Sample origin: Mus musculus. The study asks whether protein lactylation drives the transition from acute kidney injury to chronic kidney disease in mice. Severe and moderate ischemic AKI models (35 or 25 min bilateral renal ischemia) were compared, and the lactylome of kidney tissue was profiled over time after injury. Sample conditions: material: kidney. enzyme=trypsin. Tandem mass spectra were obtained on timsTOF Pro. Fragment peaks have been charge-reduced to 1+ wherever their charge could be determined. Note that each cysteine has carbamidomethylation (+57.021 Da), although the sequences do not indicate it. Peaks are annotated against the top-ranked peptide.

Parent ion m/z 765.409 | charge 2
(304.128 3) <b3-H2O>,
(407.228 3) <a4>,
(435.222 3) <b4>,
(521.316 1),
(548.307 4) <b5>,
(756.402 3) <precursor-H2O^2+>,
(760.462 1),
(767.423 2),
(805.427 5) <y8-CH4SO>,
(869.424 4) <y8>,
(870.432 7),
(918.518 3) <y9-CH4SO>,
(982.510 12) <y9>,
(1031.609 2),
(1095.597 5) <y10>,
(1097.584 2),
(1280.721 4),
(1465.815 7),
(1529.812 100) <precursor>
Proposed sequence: YSALIIGM(ox)AYGAKR
Certainty: toss-up, 60%
Observed mass: 1528.803 Da